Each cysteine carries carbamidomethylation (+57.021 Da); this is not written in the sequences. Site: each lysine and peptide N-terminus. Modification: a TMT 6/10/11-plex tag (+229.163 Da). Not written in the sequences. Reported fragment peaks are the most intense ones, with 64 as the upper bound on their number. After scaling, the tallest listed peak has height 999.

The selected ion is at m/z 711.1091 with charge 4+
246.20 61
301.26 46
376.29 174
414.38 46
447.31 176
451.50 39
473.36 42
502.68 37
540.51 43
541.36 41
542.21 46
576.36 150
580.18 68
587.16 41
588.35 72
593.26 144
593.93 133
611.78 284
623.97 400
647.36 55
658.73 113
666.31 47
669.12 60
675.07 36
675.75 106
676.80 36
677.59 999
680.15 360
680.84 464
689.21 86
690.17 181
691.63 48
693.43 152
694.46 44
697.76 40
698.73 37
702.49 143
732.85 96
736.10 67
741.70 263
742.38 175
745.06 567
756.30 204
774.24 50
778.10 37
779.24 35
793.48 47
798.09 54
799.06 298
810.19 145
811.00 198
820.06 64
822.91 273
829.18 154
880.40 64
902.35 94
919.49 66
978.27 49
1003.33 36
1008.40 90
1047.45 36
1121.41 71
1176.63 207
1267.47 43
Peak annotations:
376.29: y1
447.31: y2
576.36: y3
593.26: y9 2+
623.97: b12 2+
647.36: y4
677.59: y11 2+
680.15: b13 2+
732.85: y12-H2O 2+
741.70: y12 2+
745.06: b14 2+
756.30: b6-H2O
774.24: b6
793.48: b15 2+
820.06: b16-H2O 2+
829.18: b16 2+
902.35: b8
1003.33: b9
Peptide: GTDEAAGATGDAIEPAPPSQEAEAK, 90%
Modifications: only the fixed ones; Chemical formula: C114[13C]8H195N29[15N]2O46; Calculated monoisotopic mass: 2840.4082 Da; Matched intensity: 47%; Protein: MARCKS-related protein (Marcksl1, P28667); Position in protein: 53-77; Precursor neutral mass: 2840.407 Da; Termini: one end was not made by the enzyme

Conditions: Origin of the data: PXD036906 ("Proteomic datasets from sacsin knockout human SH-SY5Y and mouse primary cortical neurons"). The sample material stems from Mus musculus. Proteins were cut into peptides with trypsin. Fragmentation method: CID. The fragment scans are low resolution (about ±0.5 m/z).